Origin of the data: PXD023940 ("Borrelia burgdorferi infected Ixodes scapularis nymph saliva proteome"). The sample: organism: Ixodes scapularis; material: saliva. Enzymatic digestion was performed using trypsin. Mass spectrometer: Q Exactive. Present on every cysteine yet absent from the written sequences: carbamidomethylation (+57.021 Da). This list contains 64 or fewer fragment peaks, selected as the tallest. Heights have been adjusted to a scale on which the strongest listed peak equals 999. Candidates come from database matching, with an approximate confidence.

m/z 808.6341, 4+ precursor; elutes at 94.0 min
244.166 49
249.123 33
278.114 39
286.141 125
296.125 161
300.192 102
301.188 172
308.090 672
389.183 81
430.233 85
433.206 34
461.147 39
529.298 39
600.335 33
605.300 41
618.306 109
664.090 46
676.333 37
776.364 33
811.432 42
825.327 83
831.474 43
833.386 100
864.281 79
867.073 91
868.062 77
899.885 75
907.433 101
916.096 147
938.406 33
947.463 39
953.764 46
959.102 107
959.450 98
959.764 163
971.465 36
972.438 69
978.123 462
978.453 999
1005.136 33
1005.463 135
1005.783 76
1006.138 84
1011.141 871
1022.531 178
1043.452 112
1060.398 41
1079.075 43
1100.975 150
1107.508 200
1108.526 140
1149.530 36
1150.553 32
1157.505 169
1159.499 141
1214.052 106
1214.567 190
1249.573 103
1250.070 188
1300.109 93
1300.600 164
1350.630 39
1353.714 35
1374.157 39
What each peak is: [(244.166, "y2"), (249.123, "int(FT)"), (286.141, "int(VGE)"), (300.192, "b3"), (301.188, "y3"), (430.233, "y4"), (433.206, "int(VGEF)"), (529.298, "y5"), (600.335, "y6"), (618.306, "y11^2+"), (833.386, "y22^3+"), (867.073, "y23^3+"), (907.433, "y8"), (916.096, "y24^3+"), (959.102, "y25^3+"), (978.123, "y26^3+"), (978.453, "y9"), (1011.141, "y27^3+"), (1043.452, "y18^2+"), (1100.975, "y19^2+"), (1107.508, "y10"), (1157.505, "y20^2+"), (1214.052, "y21^2+"), (1249.573, "y22^2+"), (1250.070, "y22^2+ isotope"), (1300.109, "y23^2+"), (1350.630, "y12")]
Possible identities: {"TVVGEFTALLDKCCSAEDKEACFAVEGPK": "99%"}
PTMs: only the fixed ones | Chemical formula: C138H219N35O48S3 | Precursor error: +4.3 ppm | Matched intensity: 59% | Bonds covered: 20 of 28 | Organism: Oryctolagus cuniculus | Neutral mass: 3230.507 Da | Stretches of unproven order: T1-V2, K12-E17, C22-F23, P28-K29